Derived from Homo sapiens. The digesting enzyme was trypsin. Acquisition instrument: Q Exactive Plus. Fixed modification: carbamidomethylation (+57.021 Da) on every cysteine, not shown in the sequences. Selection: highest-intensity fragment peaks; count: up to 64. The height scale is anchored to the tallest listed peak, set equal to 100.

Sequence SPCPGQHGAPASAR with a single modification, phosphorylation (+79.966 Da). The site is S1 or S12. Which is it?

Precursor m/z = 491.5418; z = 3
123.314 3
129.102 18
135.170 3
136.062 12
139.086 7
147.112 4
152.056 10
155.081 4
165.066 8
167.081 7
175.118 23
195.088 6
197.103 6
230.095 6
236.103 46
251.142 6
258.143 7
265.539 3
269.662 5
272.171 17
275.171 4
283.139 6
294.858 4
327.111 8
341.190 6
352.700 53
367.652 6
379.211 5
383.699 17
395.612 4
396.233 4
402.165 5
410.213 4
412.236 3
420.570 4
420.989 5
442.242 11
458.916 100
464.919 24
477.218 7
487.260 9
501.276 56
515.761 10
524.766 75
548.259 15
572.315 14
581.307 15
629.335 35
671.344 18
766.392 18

The site of modification is S1; the peptide is S(ph)PCPGQHGAPASAR. S1, not S12, is consistent with y5 at 501.276, y11(2+) at 524.766 and y7 at 629.335.

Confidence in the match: 99%
Assigned peaks:
167.081  b2-H3PO4
175.118  y1
251.142  y5(2+)
283.139  PGQ internal
327.111  b3-H3PO4
383.699  y8(2+)
402.165  b8-H3PO4(2+)
477.218  PGQHG internal
501.276  y5
515.761  y11-H2O(2+)
524.766  y11(2+)
548.259  PGQHGA internal
572.315  y6
629.335  y7
766.392  y8